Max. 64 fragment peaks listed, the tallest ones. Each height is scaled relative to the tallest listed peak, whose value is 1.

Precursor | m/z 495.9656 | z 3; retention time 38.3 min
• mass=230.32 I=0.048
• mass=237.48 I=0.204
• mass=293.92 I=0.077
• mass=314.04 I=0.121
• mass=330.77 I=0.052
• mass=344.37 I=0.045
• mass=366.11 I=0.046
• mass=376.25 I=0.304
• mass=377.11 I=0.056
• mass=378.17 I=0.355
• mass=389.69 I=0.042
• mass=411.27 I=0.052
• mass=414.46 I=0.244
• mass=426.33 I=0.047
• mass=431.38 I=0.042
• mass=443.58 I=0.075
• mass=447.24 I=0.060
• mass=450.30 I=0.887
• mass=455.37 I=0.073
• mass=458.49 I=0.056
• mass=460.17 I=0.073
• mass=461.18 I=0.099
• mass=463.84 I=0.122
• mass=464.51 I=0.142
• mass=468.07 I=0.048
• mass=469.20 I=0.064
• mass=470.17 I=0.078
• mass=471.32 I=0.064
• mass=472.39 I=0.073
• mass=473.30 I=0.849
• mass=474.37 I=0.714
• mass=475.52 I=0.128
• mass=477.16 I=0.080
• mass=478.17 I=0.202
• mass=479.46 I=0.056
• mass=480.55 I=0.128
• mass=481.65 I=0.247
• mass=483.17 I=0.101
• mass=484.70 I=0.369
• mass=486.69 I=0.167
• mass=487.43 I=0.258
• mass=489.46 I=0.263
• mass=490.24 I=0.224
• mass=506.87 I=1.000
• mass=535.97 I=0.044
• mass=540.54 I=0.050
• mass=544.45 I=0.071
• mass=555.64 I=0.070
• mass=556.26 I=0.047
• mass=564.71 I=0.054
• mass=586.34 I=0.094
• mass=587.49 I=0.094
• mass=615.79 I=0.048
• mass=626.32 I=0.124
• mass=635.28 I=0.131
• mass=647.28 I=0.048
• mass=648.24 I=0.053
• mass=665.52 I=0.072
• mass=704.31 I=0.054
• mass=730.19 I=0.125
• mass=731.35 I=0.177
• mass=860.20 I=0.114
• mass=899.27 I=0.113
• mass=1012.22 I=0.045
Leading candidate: [TMT6plex]-EIYPQHLK[TMT6plex]
ID confidence: good
Runners-up: none
Molecular formula: C64[13C]8H114N14[15N]2O17 | Backbone bonds with an ion: 4 of 7 | Precursor neutral mass: 1484.875 Da | Order not shown by the fragments: E1-Y3, H6-L7
Fragment matches: [(376.25, "y1"), (377.11, "y1 M+1"), (378.17, "y4^2"), (426.33, "y5^2"), (626.32, "y3"), (635.28, "b3")]

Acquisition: Organism of origin: Homo sapiens. Sample details: run type: fraction series; material: hiPSC-derived pancreatic endocrine cells and adult pancreatic islets (mixed in TMT pool); extract: basic pH reversed-phase peptide fraction. Digested with trypsin. Fragment spectra were generated by CID and measured on Orbitrap Fusion. Fragment m/z values are accurate only to about 0.5.